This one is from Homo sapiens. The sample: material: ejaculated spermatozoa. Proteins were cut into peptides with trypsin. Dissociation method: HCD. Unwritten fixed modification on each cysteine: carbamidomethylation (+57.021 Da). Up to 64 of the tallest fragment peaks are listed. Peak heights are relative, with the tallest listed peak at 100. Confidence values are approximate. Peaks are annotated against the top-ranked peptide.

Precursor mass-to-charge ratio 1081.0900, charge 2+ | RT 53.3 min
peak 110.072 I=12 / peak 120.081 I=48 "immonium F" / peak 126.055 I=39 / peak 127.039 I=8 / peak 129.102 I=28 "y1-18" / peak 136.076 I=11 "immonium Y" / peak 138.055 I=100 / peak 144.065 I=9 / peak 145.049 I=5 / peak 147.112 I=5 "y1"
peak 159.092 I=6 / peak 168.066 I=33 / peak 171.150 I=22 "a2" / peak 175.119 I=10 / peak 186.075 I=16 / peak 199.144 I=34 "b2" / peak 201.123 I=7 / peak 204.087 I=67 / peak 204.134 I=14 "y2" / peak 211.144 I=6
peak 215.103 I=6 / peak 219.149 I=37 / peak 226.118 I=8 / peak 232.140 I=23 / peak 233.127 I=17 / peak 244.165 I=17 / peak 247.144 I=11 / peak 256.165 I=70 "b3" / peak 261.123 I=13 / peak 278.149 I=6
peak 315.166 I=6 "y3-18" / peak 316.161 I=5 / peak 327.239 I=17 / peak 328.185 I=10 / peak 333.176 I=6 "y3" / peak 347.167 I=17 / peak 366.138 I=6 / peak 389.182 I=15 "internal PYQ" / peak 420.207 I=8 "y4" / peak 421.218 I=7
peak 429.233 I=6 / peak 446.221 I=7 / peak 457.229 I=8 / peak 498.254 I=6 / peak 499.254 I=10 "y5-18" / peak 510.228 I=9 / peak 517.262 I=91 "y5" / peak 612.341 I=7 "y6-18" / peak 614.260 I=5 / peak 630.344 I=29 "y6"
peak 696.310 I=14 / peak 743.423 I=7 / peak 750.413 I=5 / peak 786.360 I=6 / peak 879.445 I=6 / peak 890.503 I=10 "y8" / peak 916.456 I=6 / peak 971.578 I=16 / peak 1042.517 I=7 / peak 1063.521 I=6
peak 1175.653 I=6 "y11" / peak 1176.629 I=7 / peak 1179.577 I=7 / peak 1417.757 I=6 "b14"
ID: VVGVPYQGNATALFILPSEGK selected as M+1
Match confidence: high, 90%
Modified residues: none | Bond coverage: 11 of 20 | Protein match: Plasma serine protease inhibitor (SERPINA5, P05154) | Protein positions: 254-274 | Precursor neutral mass: 2160.165 Da (M+1 peak)